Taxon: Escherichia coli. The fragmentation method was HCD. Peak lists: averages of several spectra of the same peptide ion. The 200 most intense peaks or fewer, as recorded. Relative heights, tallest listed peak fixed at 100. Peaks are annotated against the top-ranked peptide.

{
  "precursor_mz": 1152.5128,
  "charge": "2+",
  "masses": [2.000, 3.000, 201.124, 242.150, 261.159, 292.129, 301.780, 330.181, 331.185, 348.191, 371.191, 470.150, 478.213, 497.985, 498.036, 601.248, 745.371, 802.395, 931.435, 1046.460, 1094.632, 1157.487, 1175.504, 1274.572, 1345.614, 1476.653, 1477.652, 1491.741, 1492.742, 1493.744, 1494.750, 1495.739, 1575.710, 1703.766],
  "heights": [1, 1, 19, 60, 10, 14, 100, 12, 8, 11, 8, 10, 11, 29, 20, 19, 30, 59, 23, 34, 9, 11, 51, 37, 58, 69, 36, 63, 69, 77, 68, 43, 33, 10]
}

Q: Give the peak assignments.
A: 478.213 = y(4); 745.371 = y(7) +PGI; 802.395 = y(8) +G; 931.435 = y(9) +E; 1046.460 = y(10) +D; 1175.504 = y(11) +E; 1274.572 = y(12) +V; 1345.614 = y(13) +A; 1476.653 = y(14) +M; 1575.710 = y(15) +V; 1703.766 = y(17) +GA; 242.150 = b(2) +LQ; 371.191 = b(3) +E; 601.248 = b(5) +DD; 1157.487 = y(11)-H2O; 1477.652 = y(14) 13C

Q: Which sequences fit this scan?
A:
1. LQEDDGAVMAVEDEGPGIDESK 0.99

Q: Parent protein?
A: Sensor protein BasS (basS, P30844), residues 279 to 300.

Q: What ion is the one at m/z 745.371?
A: The ion observed at m/z 745.371 is y(7). It represents the last 7 residues (PGIDESK), charge 1+.